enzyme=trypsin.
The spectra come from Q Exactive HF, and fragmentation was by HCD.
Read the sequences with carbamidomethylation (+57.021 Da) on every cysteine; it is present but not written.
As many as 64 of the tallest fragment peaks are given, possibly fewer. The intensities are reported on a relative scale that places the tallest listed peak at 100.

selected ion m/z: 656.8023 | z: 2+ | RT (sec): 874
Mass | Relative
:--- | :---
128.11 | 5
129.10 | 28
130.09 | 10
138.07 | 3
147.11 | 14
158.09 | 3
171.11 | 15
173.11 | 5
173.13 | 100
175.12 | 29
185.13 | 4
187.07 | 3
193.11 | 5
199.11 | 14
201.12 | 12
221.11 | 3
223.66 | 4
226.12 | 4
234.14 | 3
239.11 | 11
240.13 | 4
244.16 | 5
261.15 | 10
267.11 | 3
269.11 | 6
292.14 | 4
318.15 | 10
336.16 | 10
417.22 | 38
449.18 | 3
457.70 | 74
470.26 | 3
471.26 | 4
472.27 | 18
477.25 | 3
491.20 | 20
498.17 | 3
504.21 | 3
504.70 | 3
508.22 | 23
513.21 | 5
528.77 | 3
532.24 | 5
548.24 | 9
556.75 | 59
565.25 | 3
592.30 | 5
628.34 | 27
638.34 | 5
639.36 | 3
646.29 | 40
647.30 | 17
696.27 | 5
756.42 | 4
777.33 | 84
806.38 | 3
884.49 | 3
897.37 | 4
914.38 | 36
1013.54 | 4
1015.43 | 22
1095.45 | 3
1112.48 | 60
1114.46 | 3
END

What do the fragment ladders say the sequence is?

The neutral mass is 1311.590 Da for the 2+ precursor at m/z 656.8023.

y ions, from the C-terminus, starting at water plus a proton (19.018):
y1 175.12: +156.10 = R
y3 417.22: +242.10 = tentatively N + Q, order unknown
y4 532.24: +115.02 = D
y5 646.29: +114.05 = N
y6 777.33: +131.04 = M
y7 914.38: +137.05 = H
y8 1015.43: +101.05 = T
y9 1112.48: +97.05 = P
Delta (MH+ - last y): 200.12 = tentatively L/I + S, or T + V, order unknown

Result: <gap 200.12>PTHMND<gap 242.10>R, incomplete where a mass is shown.

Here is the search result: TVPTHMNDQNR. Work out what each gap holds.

TV accounts for the 200.12 gap (calc. 200.116).
QN accounts for the 242.10 gap (calc. 242.102).
Calculated mass 1311.599 Da; observed 1311.590 Da.

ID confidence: 0.99
Marked peaks: y1 175.12, y3 417.22, y4 532.24, y5 646.29, y6 777.33, y7 914.38, y7^2+ 457.70, y8 1015.43, y8^2+ 508.22, y9 1112.48, y9^2+ 556.75, b2 201.12, y1-NH3 158.09, y7-NH3^2+ 449.18, y9-NH3 1095.45, y9-NH3^2+ 548.24, b9-NH3^2+ 504.21, a2 173.13, internal-PT-CO 171.11, internal-PT 199.11, internal-TH 239.11, internal-HM 269.11, internal-PTH-H2O 318.15, internal-PTH 336.16, internal-HMND 498.17, internal-PTHMND 696.27